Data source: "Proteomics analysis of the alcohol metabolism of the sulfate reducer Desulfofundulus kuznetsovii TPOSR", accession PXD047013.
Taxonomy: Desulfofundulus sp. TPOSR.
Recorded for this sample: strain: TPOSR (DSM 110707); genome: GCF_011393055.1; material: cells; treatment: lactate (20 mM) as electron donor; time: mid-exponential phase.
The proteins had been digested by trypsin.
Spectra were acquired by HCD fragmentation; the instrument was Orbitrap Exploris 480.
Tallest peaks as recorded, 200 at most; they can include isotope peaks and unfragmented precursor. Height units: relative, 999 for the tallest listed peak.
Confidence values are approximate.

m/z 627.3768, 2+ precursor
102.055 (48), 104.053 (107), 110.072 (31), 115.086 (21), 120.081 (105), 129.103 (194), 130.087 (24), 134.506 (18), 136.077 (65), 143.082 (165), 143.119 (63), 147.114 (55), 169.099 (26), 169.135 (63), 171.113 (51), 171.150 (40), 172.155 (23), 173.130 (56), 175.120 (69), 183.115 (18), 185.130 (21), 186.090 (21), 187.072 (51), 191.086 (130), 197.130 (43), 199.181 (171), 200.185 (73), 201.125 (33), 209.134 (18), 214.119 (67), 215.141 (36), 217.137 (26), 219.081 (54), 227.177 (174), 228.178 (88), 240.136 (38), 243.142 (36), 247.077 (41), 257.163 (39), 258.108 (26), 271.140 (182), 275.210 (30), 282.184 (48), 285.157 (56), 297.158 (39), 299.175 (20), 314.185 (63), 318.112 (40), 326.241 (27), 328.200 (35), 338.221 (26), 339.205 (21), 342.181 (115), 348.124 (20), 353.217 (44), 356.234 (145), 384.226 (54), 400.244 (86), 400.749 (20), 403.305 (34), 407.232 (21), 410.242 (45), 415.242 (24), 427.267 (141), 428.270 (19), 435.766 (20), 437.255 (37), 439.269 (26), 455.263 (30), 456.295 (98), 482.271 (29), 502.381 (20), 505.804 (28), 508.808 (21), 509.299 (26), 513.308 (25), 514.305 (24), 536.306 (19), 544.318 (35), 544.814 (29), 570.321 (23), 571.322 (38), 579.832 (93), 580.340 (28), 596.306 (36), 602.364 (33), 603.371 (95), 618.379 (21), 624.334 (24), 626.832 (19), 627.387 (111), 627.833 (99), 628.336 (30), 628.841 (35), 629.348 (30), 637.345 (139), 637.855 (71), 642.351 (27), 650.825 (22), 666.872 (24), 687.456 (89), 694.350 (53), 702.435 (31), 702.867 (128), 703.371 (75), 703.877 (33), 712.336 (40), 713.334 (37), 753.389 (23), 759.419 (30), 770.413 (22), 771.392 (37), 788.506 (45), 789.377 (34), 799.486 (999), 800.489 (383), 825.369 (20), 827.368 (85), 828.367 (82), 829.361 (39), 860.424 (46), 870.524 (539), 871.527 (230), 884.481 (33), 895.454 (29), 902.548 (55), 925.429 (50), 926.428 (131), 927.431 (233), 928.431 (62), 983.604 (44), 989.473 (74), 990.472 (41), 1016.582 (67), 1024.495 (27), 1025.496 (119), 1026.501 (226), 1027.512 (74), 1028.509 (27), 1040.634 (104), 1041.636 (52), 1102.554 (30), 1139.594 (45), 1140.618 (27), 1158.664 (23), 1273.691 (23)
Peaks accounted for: 120.081 -> imm. F | 175.120 -> y1 | 214.119 -> b3 | 271.140 -> b4 | 282.184 -> int IAP | 339.205 -> int GIAP | 356.234 -> a5 | 384.226 -> b5 | 400.244 -> y7²⁺ | 400.749 -> y7²⁺ isotope | 427.267 -> a6 | 428.270 -> a6 isotope | 435.766 -> y8²⁺ | 437.255 -> b6-H2O | 439.269 -> y4-NH3 | 455.263 -> b6 | 456.295 -> y4 | 603.371 -> y5 | 702.435 -> y6 | 799.486 -> y7 | 800.489 -> y7 isotope | 870.524 -> y8 | 871.527 -> y8 isotope | 983.604 -> y9 | 1040.634 -> y10 | 1041.636 -> y10 isotope
Plausible peptides:
* GGVGIAPVFPIAR [0.99]
Mods: none; Monoisotopic mass: 1252.7292 Da; Mass error: +7.9 ppm; Share of listed intensity explained: 37%; Cleavages seen: 8 of 12; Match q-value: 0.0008; Source protein: Ferredoxin--NADP+ reductase (SAMN02745219_02205, A0A1M6I5J4); Location: 106-118